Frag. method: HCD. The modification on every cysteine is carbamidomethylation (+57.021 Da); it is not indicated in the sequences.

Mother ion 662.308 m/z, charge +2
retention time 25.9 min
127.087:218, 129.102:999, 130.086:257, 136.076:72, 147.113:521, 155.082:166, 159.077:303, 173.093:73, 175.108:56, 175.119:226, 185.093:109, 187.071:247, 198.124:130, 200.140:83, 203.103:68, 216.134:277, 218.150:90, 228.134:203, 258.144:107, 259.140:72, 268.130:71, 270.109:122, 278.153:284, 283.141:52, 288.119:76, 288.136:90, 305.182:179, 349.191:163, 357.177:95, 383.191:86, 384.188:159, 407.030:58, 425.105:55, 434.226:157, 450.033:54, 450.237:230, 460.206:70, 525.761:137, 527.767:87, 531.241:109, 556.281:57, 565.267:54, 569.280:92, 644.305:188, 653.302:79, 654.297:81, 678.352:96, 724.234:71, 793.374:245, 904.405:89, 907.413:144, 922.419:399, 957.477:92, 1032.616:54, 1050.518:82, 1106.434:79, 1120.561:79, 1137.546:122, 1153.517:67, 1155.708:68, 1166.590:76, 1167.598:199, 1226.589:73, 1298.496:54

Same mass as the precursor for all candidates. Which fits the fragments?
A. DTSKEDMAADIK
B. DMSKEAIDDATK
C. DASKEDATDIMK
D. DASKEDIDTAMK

D
Ion types: b and y; matched: 1 for A, 2 for B, 11 for C and 14 for D.

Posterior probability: 99%
Ions assigned:
ion	m/z
y_1	147.113
y_2	278.153
y_3	349.191
y_4	450.237
y_5	565.267
y_6	678.352
y_7	793.374
y_8	922.419
y_9	1050.518
y_9 2+	525.761
y_10	1137.546
y_10 2+	569.280
b_2	187.071
b_5	531.241
y_1-H2O	129.102
y_1-NH3	130.086
y_8-H2O	904.405
b_4-H2O	384.188
a_2	159.077
parent-H2O 2+	653.302
internal-DTA-H2O	270.109
internal-DTA	288.119
internal-SKED	460.206